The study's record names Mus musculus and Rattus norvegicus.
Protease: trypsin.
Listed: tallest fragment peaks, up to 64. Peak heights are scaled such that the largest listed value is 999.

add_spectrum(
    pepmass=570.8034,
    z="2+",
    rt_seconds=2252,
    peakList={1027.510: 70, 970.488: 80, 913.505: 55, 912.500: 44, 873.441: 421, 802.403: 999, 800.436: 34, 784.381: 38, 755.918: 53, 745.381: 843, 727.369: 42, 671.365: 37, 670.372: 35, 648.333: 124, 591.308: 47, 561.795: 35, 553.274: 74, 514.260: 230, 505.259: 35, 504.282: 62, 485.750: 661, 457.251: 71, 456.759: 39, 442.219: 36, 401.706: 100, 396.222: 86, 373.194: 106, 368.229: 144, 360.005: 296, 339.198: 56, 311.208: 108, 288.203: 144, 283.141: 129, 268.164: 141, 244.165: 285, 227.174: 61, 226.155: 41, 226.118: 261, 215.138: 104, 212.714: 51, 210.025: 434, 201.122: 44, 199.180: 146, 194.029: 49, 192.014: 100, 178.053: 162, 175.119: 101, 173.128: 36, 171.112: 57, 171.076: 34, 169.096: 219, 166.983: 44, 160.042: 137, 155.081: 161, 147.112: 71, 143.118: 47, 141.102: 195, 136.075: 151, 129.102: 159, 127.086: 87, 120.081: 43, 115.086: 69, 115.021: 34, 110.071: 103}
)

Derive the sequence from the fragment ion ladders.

With a charge of 2+, the precursor at m/z 570.8034 amounts to 1139.592 Da as a neutral molecule.

For the y series, read from the C-terminus and start from water plus a proton (19.018):
y1 175.119: +156.101 = R
y2 288.203: +113.084 = L/I
y4 504.282: +216.079 = a gap that fits D + T, or E + S (order open)
y5 591.308: +87.026 = S
y6 648.333: +57.025 = G
y7 745.381: +97.048 = P
y8 802.403: +57.022 = G
y9 873.441: +71.038 = A
y10 970.488: +97.047 = P
y11 1027.510: +57.022 = G
Step from the last y ion to MH+: 113.09 = L/I

b fragments, read from the N-terminus, starting with one proton (1.007):
b2 171.112: +170.105 = a gap that fits A + V, or G + L/I (order open)
b3 268.164: +97.052 = P
b4 339.198: +71.034 = A
b5 396.222: +57.024 = G

Together the steps give LGPAGPGS<216.079>LR, with each open stretch written as its mass. Leu and Ile weigh the same, so both are written L.

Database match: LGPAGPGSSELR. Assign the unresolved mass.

- SE: calculated 216.075, observed 216.079
The whole peptide comes to 1139.593 Da, against 1139.592 measured.

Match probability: 99%
Marked peaks:
y1+	175.119
y2+	288.203
y4+	504.282
y5+	591.308
y6+	648.333
y7+	745.381
y7++	373.194
y8+	802.403
y8++	401.706
y9+	873.441
y10+	970.488
y10++	485.750
y11+	1027.510
y11++	514.260
b2+	171.112
b3+	268.164
b4+	339.198
b5+	396.222
y7-H2O+	727.369
y11-H2O++	505.259
a2+	143.118
a4+	311.208
a5+	368.229
prec-H2O++	561.795
int. GP-CO	127.086
int. PA-CO	141.102
int. GP	155.081
int. PA	169.096
int. GPA	226.118
int. GPAG	283.141